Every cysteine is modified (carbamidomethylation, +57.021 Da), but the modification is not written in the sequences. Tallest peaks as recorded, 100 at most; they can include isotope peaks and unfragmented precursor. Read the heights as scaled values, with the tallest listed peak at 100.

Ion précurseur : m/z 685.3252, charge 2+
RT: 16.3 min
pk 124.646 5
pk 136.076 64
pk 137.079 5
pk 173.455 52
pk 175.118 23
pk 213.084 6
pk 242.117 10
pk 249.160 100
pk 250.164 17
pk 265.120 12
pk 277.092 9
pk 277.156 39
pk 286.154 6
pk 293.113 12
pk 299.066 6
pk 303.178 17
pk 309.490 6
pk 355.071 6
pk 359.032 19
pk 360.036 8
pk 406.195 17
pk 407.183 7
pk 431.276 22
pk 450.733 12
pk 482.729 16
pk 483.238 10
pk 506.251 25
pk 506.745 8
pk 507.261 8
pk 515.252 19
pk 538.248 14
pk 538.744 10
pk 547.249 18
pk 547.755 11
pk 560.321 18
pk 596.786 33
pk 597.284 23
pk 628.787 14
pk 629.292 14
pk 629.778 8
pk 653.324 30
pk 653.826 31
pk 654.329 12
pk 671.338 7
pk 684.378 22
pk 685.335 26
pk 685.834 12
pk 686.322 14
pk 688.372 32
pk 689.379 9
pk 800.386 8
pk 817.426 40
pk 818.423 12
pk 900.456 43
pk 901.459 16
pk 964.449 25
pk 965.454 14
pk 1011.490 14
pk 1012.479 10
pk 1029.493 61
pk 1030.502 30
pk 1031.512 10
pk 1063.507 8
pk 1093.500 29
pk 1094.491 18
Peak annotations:
mz,ion
175.12,y1 +R
303.18,y2 +Q
431.28,y3 +K
560.32,y4 +E
688.37,y5 +Q
817.43,y6 +E
964.45,y7 +M[Oxidation]
482.73,y7++
1093.50,y8 +E
547.25,y8++
628.79,y9++ +Y
277.16,b2 +LY
406.20,b3 +E
286.15,y2-NH3
671.34,y5-NH3
800.39,y6-NH3
900.46,y7-CH4SO
450.73,y7-CH4SO++
1029.49,y8-CH4SO
515.25,y8-CH4SO++
538.25,y8-H2O++
596.79,y9-CH4SO++
249.16,a2
653.32,prec-CH4SO++
265.12,int(YE-CO)
293.11,int(YE)
136.08,immonium Y
137.08,immonium Y isotope
250.16,a2 isotope
547.76,y8++ isotope
597.28,y9-CH4SO++ isotope
629.29,y9++ isotope
653.83,prec-CH4SO++ isotope
654.33,prec-CH4SO++ 2nd isotope
689.38,y5 isotope
818.42,y6 isotope
901.46,y7-CH4SO isotope
965.45,y7 isotope
1030.50,y8-CH4SO isotope
1031.51,y8-CH4SO 2nd isotope
Top candidate: LYEM[Oxidation]EQEKQR
Conf.: near certain
Close rivals: none close
Chemical formula: C57H92N16O21S | Calculated mass: 1368.6344 Da | Matched intensity: 74% | Bond coverage: 9 of 9 | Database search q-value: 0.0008

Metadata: Material from Fusobacterium nucleatum subsp. nucleatum ATCC 23726 was analysed. Recorded for this sample: strain: ATCC 23726. The proteins were cleaved with trypsin. The peptide ions were fragmented by HCD; the mass spectrometer was Orbitrap Fusion.